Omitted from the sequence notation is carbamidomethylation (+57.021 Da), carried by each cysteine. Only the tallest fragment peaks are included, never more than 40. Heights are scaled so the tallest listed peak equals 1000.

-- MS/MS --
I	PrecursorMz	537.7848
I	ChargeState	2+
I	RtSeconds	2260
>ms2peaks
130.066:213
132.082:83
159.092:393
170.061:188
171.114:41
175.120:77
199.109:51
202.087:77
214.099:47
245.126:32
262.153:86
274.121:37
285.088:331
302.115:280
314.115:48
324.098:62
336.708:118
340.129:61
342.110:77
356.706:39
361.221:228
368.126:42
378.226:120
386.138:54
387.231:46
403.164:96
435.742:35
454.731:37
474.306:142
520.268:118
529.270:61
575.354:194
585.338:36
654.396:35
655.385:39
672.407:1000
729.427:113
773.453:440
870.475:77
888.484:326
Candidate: WDTPTIVSR
Estimated probability: 99%
Mods: none
Formula: C48H75N13O15
Calculated mass: 1073.5506 Da
Explained intensity: 71%
Backbone bonds with an ion: 8 of 8
Protein: Peptidoglycan recognition protein 3 (PGLYRP3, Q96LB9)
Location: 18-26
Order taken from the database: none
Annotated peaks: 175.120 is y1, 262.153 is y2, 361.221 is y3, 474.306 is y4, 575.354 is y5, 672.407 is y6, 336.708 is y6^2, 773.453 is y7, 387.231 is y7^2, 888.484 is y8, 302.115 is b2, 403.164 is b3, 245.126 is y2-NH3, 654.396 is y6-H2O, 655.385 is y6-NH3, 378.226 is y7-H2O^2, 870.475 is y8-H2O, 435.742 is y8-H2O^2, 274.121 is a2, 529.270 is precursor-NH3^2, 171.114 is internal TP-CO, 199.109 is internal TP, 159.092 is Imm-W

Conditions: Sample species: Homo sapiens. The experiment used HCD for fragmentation.